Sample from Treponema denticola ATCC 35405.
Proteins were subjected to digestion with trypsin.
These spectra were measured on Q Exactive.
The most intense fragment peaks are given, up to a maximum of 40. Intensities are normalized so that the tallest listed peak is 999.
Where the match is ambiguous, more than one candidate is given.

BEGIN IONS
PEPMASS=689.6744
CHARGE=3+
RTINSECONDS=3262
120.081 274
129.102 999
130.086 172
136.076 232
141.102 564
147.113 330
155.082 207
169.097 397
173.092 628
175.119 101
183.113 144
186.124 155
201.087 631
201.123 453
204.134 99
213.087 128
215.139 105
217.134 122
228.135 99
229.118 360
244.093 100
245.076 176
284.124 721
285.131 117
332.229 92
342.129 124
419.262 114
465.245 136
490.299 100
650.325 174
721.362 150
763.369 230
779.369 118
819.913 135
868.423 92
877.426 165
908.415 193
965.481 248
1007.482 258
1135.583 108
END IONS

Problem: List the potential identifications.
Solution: AEIDLGEGFKVEC(+57.02)EASGKK
Conf.: 0.99

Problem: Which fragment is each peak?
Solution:
147.11 → y1
332.23 → y3
419.26 → y4
490.30 → y5
779.37 → y7
908.42 → y8
1007.48 → y9
1135.58 → y10
763.37 → y14++
819.91 → y15++
877.43 → y16++
201.09 → b2
129.10 → y1-H2O
130.09 → y1-NH3
868.42 → y16-H2O++
173.09 → a2
244.09 → internal GEG
120.08 → immonium F

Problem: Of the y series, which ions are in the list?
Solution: y1, y3, y4, y5, y7, y8, y9, y10, y14, y15 and y16.

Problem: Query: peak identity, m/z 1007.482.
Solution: What appears at m/z 1007.482 is y9, namely the last 9 residues (VECEASGKK), charge 1+.